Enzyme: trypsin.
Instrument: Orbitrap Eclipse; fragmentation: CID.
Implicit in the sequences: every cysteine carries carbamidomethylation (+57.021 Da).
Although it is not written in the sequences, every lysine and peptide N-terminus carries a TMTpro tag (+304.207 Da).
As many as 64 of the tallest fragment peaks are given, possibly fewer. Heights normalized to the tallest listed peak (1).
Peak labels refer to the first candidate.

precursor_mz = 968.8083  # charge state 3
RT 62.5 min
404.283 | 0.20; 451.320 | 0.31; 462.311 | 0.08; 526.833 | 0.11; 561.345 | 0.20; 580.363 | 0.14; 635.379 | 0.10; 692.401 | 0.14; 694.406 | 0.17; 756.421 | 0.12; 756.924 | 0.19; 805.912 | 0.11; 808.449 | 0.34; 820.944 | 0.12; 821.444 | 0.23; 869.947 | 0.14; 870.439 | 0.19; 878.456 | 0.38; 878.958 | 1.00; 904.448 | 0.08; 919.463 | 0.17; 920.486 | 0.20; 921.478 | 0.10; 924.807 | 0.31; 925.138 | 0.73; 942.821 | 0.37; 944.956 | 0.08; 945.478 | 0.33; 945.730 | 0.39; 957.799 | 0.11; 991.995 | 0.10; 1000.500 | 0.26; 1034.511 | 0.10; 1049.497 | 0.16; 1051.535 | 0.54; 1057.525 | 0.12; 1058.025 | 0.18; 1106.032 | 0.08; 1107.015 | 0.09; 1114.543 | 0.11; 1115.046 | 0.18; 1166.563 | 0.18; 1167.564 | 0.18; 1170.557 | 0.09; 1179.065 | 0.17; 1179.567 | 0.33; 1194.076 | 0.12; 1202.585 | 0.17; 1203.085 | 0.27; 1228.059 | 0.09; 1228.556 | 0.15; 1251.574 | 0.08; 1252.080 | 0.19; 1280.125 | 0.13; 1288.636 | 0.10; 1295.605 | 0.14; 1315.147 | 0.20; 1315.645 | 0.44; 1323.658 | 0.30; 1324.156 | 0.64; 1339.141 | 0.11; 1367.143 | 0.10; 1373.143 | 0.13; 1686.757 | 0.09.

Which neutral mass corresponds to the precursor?
Using (m/z − 1.00728) × 3, the mass is 2903.403 Da.

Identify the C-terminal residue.
The residue is lysine (K).

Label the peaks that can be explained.
451.32 y1 | 580.36 y2 | 694.41 y3 | 808.45 y4 | 1051.54 y6 | 1166.56 y7 | 1295.61 y8 | 404.28 b1 | 462.31 b3++ | 526.83 b4++ | 1034.51 y6-NH3 | 561.35 b5-H3PO4++ | 756.42 b8-H3PO4++ | 820.94 b9-H3PO4++ | 878.46 b10-H3PO4++ | 756.92 b8-H3PO4++ isotope | 821.44 b9-H3PO4++ isotope | 1167.56 y7 isotope

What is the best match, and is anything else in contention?
VSKES[Phospho]FNEEDNENNEK
Estimated probability: 0.99

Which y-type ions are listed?
y1, y2, y3, y4, y6, y7 and y8.

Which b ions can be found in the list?
b1, b3 and b4.